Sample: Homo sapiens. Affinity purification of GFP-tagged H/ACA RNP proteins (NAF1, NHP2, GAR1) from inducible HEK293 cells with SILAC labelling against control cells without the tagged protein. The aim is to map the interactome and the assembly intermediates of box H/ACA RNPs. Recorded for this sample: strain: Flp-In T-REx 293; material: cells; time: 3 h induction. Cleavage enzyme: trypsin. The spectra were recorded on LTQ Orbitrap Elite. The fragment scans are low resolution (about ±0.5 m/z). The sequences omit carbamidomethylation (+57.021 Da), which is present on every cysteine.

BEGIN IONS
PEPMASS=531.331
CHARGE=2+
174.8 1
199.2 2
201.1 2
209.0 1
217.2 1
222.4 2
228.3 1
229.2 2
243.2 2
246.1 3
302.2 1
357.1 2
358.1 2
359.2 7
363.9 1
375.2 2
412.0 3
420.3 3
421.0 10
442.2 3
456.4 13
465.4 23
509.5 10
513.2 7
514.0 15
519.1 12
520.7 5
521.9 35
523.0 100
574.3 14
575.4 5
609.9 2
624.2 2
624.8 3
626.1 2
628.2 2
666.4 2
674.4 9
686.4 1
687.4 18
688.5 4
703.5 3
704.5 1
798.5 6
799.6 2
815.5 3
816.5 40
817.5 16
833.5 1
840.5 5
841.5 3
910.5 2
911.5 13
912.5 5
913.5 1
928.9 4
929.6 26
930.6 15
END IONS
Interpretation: K[+4.0251]IEISQHAK[+4.0251] (confidence 99%)
Matched intensity: 55%
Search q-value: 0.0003
Protein: Large ribosomal subunit protein eL43 (RPL37A, P61513)
Protein positions: 28-36
Organism: Homo sapiens
Neutral mass: 1060.647 Da
Order not shown by the fragments: none
Fragment matches:
m/z 359.2: y3+ +HAK[+4.0251]
m/z 574.3: y5+ +SQ
m/z 687.4: y6+ +I
m/z 816.5: y7+ +E
m/z 929.6: y8+ +I
m/z 465.4: y8++
m/z 246.1: b2+ +K[+4.0251]I
m/z 375.2: b3+ +E
m/z 575.4: b5+ +IS
m/z 703.5: b6+ +Q
m/z 840.5: b7+ +H
m/z 421.0: b7++
m/z 911.5: b8+ +A
m/z 798.5: y7-H2O+
m/z 229.2: b2-NH3+
m/z 358.1: b3-NH3+
m/z 456.4: b8++ or y8-H2O++
m/z 521.9: prec-H2O++
m/z 688.5: y6+ isotope
m/z 704.5: b6+ isotope
m/z 799.6: y7-H2O+ isotope
m/z 817.5: y7+ isotope
m/z 841.5: b7+ isotope
m/z 930.6: y8+ isotope